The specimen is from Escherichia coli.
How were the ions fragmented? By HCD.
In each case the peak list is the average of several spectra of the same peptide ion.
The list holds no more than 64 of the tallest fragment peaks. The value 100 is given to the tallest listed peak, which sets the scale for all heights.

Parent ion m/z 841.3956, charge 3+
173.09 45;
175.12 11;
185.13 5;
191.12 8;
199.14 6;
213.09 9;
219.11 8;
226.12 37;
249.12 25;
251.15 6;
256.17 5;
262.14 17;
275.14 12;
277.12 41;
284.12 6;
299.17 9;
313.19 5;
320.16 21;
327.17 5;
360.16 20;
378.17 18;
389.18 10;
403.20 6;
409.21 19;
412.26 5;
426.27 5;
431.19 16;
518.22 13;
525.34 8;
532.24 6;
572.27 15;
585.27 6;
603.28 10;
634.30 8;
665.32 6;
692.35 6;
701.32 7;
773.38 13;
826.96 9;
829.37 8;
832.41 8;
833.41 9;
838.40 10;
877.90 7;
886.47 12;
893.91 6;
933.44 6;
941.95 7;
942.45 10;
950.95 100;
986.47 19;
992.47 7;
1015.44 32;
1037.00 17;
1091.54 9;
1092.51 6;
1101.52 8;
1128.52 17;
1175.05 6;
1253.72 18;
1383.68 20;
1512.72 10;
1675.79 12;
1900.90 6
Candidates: {"TAFETAPQYEGK[Propionamide]IGEQEYFDK": 0.90}
Modified residues: propionamide on K12; Calculated monoisotopic mass: 2521.1649 Da; Explained intensity: 36%; Cleavages seen: 9 of 20; Taxon: Escherichia coli
Assignments:
173.09 → b2
262.14 → y2
320.16 → b3
360.16 → internal FET-18
378.17 → internal FET
389.18 → internal PQY
409.21 → y3
431.19 → b4-18
518.22 → internal PQYE
532.24 → b5-18
572.27 → y4
603.28 → b6-18
701.32 → y5
829.37 → y6
838.40 → b15-18^2+
893.91 → y14-18^2+
942.45 → y15-18^2+
1015.44 → y8
1128.52 → y9
1675.79 → b15-18